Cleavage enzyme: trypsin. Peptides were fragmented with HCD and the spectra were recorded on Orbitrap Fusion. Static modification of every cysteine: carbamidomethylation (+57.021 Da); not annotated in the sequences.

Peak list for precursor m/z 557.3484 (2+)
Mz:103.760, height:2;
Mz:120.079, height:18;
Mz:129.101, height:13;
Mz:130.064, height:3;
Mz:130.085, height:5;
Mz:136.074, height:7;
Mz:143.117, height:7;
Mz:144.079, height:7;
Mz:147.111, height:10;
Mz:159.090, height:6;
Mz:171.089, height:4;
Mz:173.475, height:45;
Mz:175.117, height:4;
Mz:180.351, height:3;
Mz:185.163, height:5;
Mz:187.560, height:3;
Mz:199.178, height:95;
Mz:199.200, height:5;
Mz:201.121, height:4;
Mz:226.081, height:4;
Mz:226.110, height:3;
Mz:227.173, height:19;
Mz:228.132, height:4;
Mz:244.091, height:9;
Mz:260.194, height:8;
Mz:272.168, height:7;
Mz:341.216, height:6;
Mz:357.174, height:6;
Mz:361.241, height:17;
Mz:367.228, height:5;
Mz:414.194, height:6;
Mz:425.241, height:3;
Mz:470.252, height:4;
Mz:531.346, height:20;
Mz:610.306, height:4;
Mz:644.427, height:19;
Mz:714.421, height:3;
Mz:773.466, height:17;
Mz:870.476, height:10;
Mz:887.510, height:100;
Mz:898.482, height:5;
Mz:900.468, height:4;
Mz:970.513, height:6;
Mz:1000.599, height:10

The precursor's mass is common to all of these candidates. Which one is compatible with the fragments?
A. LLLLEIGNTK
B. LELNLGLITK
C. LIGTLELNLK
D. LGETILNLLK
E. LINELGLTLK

Result: E, LINELGLTLK.

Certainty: 99%
Fragment assignments:
y8	887.510
a2	199.178
y5	531.346
b2	227.173
y6	644.427
y7	773.466
y3	361.241
y1-H2O	129.101
y9	1000.599
y1	147.111
y8-NH3	870.476
int(NE)	244.091
y2	260.194
int(NELG)	414.194
int(INE)	357.174
b3	341.216
y1-NH3	130.085
int(NE-H2O)	226.081
int(IN)	228.132
b4	470.252